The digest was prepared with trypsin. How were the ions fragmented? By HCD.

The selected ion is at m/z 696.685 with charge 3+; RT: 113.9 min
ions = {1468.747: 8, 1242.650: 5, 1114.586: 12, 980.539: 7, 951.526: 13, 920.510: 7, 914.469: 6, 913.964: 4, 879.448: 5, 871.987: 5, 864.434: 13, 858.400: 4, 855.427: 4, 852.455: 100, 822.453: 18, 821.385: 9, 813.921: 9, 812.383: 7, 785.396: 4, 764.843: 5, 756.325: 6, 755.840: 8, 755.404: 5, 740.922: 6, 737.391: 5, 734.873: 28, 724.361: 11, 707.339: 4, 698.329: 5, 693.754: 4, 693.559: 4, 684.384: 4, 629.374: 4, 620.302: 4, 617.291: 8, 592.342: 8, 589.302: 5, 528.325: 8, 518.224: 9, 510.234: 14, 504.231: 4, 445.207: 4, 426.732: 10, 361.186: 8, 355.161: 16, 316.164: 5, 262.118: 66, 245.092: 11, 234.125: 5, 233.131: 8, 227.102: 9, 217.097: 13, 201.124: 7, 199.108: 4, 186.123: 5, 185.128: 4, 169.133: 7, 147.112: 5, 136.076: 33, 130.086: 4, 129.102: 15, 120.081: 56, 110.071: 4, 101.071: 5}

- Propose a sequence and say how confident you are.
  * FNVTGTPEQYVPYSTTRK (99%)

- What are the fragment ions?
  852.455: y7; 262.118: b2; 120.081: imm F; 136.076: imm Y; 734.873: y12(2+); 355.161: int PEQ; 129.102: y1-H2O; 864.434: y15(2+); 951.526: y8; 1114.586: y9; 245.092: b2-NH3; 426.732: y7(2+); 518.224: int PEQY; 227.102: int PE; 592.342: y5; 361.186: b3; 617.291: int PEQYV; 1468.747: y12; 201.124: int VT; 914.469: y16(2+) M+1; 234.125: a2; 755.404: y6; 1242.650: y10; 147.112: y1; 101.071: imm Q; 737.391: y6-H2O; 785.396: y13(2+); 855.427: y15-H2O(2+); 620.302: b6; 199.108: int TP; 445.207: b4-NH3; 913.964: y16(2+); 130.086: y1-NH3